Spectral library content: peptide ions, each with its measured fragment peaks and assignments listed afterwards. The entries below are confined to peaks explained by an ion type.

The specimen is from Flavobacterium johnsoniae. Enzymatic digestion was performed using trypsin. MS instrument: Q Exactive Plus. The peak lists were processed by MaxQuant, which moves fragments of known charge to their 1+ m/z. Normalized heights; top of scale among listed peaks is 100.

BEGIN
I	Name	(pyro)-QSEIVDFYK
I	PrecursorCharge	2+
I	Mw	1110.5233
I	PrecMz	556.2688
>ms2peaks
mz[84.045]=7.6 a1
mz[84.081]=8.7 Imm-K-NH3
mz[86.097]=100.0 Imm-L/I
mz[101.071]=2.8 Imm-Q
mz[102.055]=18.5 Imm-E
mz[120.081]=11.8 Imm-F
mz[129.102]=11.0 y1-H2O
mz[130.086]=4.8 y1-NH3
mz[136.076]=13.2 Imm-Y
mz[147.113]=13.4 y1
mz[199.071]=8.8 b2
mz[263.104]=5.0 int DF
mz[310.105]=4.0 b3-H2O
mz[310.175]=17.8 y2
mz[328.114]=10.1 b3
mz[362.172]=8.8 int VDF
mz[413.202]=13.7 a4
mz[441.195]=10.0 b4
mz[457.244]=16.2 y3
mz[572.271]=35.5 y4
mz[671.341]=57.1 y5
mz[784.428]=4.5 y6
END
Chance of being right: 0.99

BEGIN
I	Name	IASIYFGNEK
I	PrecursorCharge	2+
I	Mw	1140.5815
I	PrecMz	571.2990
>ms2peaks
mz[84.045]=2.9 Imm-E-H2O
mz[84.081]=12.3 Imm-K-NH3
mz[86.097]=100.0 Imm-L/I
mz[87.056]=4.3 Imm-N
mz[102.055]=4.6 Imm-E
mz[120.081]=13.0 Imm-F
mz[129.102]=17.4 y1-H2O
mz[130.086]=2.8 y1-NH3
mz[136.075]=33.3 Imm-Y
mz[147.113]=11.2 y1
mz[157.133]=30.4 a2
mz[173.128]=30.8 int SI-CO
mz[185.128]=21.9 b2
mz[201.123]=9.8 int SI
mz[254.147]=10.0 b3-H2O
mz[272.162]=6.5 b3
mz[447.220]=6.5 y4
mz[594.287]=8.4 y5
mz[757.348]=27.1 y6
mz[870.431]=4.1 y7
mz[957.466]=32.1 y8
mz[1028.500]=6.2 y9
END
Chance of being right: 0.99